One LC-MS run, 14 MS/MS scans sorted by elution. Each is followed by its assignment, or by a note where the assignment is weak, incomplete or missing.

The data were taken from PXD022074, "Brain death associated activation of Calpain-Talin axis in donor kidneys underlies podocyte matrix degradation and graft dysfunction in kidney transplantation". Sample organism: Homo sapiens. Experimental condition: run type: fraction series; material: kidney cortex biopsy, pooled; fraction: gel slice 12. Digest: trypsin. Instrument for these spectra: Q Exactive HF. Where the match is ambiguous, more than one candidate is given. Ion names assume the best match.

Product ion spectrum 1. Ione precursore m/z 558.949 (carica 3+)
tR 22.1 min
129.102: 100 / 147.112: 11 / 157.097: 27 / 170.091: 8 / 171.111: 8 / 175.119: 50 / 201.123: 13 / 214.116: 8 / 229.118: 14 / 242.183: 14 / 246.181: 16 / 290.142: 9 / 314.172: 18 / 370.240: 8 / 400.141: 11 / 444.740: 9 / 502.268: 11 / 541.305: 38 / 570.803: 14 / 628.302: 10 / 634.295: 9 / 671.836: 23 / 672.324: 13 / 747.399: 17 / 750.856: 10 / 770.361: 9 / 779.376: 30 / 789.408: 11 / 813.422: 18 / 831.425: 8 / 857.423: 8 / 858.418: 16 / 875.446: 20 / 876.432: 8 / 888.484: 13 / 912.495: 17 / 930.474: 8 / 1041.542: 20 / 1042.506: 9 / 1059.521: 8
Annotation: no ion series assigned
Rank 1: none found

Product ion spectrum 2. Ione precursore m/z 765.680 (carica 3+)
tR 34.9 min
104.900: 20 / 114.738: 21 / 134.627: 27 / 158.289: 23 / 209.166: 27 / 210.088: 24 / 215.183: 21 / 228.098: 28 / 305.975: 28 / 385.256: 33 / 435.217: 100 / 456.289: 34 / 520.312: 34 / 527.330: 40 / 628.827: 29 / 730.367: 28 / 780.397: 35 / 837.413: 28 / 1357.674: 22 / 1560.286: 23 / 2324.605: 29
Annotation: b3-18 228.098 | y3 385.256 | y4 456.289 | y11^2+ 628.827 | y14^2+ 780.397 | y15^2+ 837.413 | y12 1357.674
Rank 1: GSTESC(cam)NTTTE(me)DEDLKGAPLR
Match confidence: doubtful, 10%
Other contenders: GSTESC(cam)NTTTEDE(me)DLKGAPLR (doubtful, 10%); GSTESC(cam)NTTTEDED(me)LKGAPLR (doubtful, 5%); GSTESC(cam)NTTTED(me)EDLKGAPLR (doubtful, 5%)

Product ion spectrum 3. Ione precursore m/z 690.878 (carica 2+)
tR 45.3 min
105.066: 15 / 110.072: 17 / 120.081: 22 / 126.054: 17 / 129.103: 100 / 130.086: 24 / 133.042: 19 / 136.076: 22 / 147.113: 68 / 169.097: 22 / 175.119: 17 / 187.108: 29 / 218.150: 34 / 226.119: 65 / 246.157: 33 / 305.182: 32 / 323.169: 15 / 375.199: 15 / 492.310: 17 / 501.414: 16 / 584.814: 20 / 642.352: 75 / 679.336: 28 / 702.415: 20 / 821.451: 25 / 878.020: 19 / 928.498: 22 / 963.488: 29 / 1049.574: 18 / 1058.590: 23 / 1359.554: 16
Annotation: y1-18 129.103 | y1-17 130.086 | y1 147.113 | y2 218.150 | internal PQ 226.119 | y3 305.182 | b3 323.169 | y11-18^2+ 584.814 | y12^2+ 642.352 | b6 679.336 | y7 702.415 | b9 963.488 | y10 1058.590
Rank 1: PPQLQN(deam)GLNLSAK
Match confidence: confident, 98%
Species: Homo sapiens

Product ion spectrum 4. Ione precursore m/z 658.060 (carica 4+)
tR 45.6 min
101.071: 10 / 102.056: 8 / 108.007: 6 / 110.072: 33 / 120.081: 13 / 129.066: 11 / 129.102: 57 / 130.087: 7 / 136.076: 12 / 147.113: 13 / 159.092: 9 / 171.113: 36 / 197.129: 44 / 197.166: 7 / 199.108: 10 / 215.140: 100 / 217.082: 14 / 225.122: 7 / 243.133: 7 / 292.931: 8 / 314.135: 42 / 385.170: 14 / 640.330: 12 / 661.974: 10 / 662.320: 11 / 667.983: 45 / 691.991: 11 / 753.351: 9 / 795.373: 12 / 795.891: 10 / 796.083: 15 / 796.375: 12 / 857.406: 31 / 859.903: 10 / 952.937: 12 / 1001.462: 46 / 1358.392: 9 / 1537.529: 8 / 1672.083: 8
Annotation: imm(Q) 101.071 | a1 102.056 | imm(H) 110.072 | y1-18 129.102 | y1-17 130.087 | y1 147.113 | imm(W) 159.092 | internal PT-28 171.113 | internal PT 199.108 | a2 215.140 | internal TD 217.082 | b2-18 225.122 | b2 243.133 | internal PTD 314.135 | internal PTDA 385.170 | y16^3+ 667.983 | y6 753.351 | y13^2+ 795.373 | y14^2+ 859.903 | y15^2+ 952.937 | y16^2+ 1001.462
Rank 1: EIPTDAPWEAQHADKWDKMTMK at M+1
Match confidence: fairly confident, 90%
Species: Homo sapiens

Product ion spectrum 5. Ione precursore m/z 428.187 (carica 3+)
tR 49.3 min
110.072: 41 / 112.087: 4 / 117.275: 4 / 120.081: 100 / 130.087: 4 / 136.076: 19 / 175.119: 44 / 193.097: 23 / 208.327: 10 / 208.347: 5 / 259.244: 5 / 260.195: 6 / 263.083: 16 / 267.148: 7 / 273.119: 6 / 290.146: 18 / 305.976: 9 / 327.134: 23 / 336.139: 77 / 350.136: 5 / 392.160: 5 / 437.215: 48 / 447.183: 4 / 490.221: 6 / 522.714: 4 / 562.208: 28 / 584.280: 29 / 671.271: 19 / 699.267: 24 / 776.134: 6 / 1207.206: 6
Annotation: imm(H) 110.072 | imm(R-17) 112.087 | imm(F) 120.081 | y1 175.119 | a2 263.083 | y2-17 273.119 | y2 290.146 | b5^2+ 350.136 | y3 437.215 | b3 447.183 | b4 562.208 | y4 584.280 | a5 671.271 | b5 699.267
Rank 1: C(pyrocam)FRDHFFDR
Match confidence: leaning, 70%

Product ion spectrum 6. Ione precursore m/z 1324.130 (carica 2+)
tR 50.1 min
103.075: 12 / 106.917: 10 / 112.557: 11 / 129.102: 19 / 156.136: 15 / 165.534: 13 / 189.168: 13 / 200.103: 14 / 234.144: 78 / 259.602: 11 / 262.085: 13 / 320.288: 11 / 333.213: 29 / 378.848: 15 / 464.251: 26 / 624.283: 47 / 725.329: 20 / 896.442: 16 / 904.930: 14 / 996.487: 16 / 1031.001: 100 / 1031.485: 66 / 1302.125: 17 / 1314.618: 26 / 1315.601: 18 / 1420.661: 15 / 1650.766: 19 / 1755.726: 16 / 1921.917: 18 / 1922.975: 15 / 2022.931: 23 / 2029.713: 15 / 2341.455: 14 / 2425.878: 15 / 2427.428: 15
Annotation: y1-18 129.102 | b2 200.103 | y2 234.144 | internal TC(cam) 262.085 | y3 333.213 | y4 464.251 | y5 624.283 | y6 725.329 | b17^2+ 904.930 | y9 996.487 | y18^2+ 1031.001 | prec-18^2+ 1314.618 | b13 1420.661 | b15 1650.766 | b18 1921.917 | b19 2022.931
Rank 1: AQTGLDIRESYGQ(deam)TETGLTC(cam)MVSK at M+1
Match confidence: fairly confident, 85%
Species: Homo sapiens

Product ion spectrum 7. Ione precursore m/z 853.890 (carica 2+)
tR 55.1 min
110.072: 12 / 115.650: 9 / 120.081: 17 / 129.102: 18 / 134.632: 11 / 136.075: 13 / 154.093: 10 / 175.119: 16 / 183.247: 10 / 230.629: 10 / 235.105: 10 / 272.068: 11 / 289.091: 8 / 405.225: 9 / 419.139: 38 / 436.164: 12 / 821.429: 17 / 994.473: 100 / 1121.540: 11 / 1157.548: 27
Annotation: imm(F) 120.081 | imm(Y) 136.075 | y1 175.119 | b2-17 272.068 | b3-17 419.139 | b3 436.164 | y10 994.473 | y11 1157.548
Rank 1: QC(cam)FLYPGPGGSYGFR at M+1
Match confidence: fairly confident, 90%
Species: Homo sapiens

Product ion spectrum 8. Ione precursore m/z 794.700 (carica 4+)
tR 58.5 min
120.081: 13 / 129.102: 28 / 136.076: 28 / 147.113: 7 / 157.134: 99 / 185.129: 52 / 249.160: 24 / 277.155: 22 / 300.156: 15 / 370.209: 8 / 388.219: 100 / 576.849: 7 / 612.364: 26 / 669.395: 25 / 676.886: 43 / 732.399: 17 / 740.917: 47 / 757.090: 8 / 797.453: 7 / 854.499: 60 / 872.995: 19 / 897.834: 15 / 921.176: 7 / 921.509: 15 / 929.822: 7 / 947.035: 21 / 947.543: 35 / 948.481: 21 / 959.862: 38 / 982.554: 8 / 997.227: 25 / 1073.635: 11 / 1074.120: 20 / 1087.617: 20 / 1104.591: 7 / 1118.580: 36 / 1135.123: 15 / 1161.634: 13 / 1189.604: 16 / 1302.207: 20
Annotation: y1-18 129.102 | y1 147.113 | a2 157.134 | b2 185.129 | internal LDA 300.156 | y4-18 370.209 | y4 388.219 | y7 669.395 | b23^3+ 797.453 | y25^3+ 854.499 | y17^2+ 872.995 | y27^3+ 921.176 | y27^3+ M+1 921.509 | y29^3+ 997.227
Rank 1: AILDAEPGPRPALQPSPSIRLPLDAPLPGSK at M+2
Match confidence: fairly confident, 85%
Species: Homo sapiens

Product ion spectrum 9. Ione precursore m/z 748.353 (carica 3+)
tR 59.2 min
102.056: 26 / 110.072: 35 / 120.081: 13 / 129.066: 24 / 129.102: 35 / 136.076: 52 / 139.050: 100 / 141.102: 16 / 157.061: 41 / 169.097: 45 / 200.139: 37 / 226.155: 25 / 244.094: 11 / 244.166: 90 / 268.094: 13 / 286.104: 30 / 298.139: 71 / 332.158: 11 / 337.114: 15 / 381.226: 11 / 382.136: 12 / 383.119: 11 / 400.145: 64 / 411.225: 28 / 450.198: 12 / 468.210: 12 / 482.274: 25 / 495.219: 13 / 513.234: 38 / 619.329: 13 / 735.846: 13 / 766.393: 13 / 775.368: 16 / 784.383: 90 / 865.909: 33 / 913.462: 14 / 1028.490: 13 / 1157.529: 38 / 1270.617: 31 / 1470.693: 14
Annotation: imm(E) 102.056 | imm(H) 110.072 | imm(F) 120.081 | a2 129.066 | y1-18 129.102 | imm(Y) 136.076 | b2-18 139.050 | internal PA-28 141.102 | b2 157.061 | internal PA 169.097 | y2-18 226.155 | internal EN 244.094 | y2 244.166 | b3-18 268.094 | b3 286.104 | internal PAE 298.139 | internal YPA 332.158 | y3 381.226 | b4-18 382.136 | b4-17 383.119 | b4 400.145 | internal PAEL 411.225 | y4 482.274 | b5-18 495.219 | b5 513.234 | y5 619.329 | y12^2+ 735.846 | y6 766.393 | y13-18^2+ 775.368 | y13^2+ 784.383 | y14^2+ 865.909 | y7 913.462 | y8 1028.490 | y9 1157.529 | y10 1270.617 | y12 1470.693
Rank 1: (ac)-GGENIYPAELEDFFHTHPK
Match confidence: leaning, 80%

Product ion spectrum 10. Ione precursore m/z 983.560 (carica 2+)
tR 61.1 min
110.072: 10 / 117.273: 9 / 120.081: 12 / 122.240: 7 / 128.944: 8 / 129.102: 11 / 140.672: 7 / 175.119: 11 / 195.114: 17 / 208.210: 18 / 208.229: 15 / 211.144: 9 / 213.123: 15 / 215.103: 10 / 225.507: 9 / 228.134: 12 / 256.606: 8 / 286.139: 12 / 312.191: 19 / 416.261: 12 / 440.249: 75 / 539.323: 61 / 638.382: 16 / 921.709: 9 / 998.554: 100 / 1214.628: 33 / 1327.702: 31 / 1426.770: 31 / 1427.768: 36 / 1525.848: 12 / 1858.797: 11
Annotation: y1 175.119 | b5 539.323 | b12-18^2+ 638.382 | y8 998.554 | y11 1327.702 | y12 1426.770 | y12 M+1 1427.768
Rank 1: TARPLVSELLRGDEPRR at M+1
Match confidence: tentative, 50%

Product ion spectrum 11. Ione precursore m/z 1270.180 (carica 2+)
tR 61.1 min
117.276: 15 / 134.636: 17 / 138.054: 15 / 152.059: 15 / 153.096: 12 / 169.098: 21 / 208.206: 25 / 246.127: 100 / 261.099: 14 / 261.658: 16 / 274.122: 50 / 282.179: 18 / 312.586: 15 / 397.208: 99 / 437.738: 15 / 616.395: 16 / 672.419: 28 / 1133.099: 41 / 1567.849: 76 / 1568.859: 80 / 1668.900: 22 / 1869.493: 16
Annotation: a2 246.127 | b2 274.122 | internal IPA 282.179 | y6 672.419 | y21^2+ 1133.099 | y14 1567.849 | y14 M+1 1568.859 | y15 1668.900
Rank 1: C(cam)IPALDSLTPANEDQKIGIEIIK at M+1
Match confidence: tentative, 60%

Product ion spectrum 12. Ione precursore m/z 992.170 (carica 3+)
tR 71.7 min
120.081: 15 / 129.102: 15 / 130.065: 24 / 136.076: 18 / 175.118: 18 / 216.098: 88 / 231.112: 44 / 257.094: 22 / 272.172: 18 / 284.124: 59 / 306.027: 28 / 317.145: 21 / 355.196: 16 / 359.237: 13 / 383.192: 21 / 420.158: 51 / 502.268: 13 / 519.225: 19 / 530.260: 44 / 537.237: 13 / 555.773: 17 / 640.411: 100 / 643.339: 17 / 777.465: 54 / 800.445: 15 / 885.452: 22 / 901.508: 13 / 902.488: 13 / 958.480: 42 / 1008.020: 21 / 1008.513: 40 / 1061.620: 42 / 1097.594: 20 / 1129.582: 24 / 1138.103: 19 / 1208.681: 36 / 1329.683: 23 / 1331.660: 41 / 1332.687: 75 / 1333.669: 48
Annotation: imm(F) 120.081 | y1 175.118 | b2 216.098 | internal PAD 284.124 | b3 317.145 | y3 359.237 | internal PADV 383.192 | internal PADVF 530.260 | y6 640.411 | internal PADVFI 643.339 | y7 777.465 | y18^2+ 958.480 | y19^2+ 1008.020 | y19^2+ M+1 1008.513 | y11 1061.620 | y21-17^2+ 1129.582 | y21^2+ 1138.103 | y12 1208.681
Rank 1: TNTPADVFIVFTDNETFAGGVHPAIALR at M+1
Match confidence: doubtful, 35%
Other contenders: TNTPADVFIVFTDN(deam)ETFAGGVHPAIALR (doubtful, 25%)

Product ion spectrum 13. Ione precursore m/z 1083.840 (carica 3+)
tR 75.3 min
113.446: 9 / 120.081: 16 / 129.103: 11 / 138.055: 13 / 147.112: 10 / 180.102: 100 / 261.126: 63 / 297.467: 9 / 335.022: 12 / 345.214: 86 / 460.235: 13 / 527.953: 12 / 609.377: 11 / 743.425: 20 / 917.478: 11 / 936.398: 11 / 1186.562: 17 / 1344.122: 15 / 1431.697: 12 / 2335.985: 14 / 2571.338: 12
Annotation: imm(F) 120.081 | y1-18 129.103 | y1 147.112 | b2 261.126 | y3 345.214 | y4 460.235 | y7 743.425 | y22^2+ 1186.562 | y25^2+ 1344.122
Rank 1: IM(ox)QSSSEVGYDAMAGDFVN(deam)MVEKGIIDPTK
Match confidence: tentative, 55%

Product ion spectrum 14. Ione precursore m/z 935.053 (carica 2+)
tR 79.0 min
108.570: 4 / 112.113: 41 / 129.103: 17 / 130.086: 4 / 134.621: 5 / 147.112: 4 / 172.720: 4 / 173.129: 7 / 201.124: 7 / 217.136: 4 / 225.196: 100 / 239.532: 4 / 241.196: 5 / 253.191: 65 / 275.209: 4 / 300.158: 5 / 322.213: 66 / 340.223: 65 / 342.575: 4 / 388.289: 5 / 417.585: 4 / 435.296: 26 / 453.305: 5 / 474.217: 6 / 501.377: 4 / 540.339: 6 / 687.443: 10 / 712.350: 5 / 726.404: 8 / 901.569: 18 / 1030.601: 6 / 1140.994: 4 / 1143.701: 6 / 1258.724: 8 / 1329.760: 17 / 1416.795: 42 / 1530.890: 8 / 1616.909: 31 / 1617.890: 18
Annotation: a1 112.113 | y1-18 129.103 | y1-17 130.086 | y1 147.112 | internal LS-28 173.129 | internal LS 201.124 | a2 225.196 | b2 253.191 | y2 275.209 | internal ADI 300.158 | b3-18 322.213 | b3 340.223 | y3 388.289 | b4-18 435.296 | b4 453.305 | y4 501.377 | b5 540.339 | y6 687.443 | b7 726.404 | y8 901.569 | y10 1143.701 | y11 1258.724 | y12 1329.760 | y13 1416.795 | y15 1616.909
Rank 1: (+26)-ILSISADIETIGEILKK
Match confidence: fairly confident, 85%
Species: Homo sapiens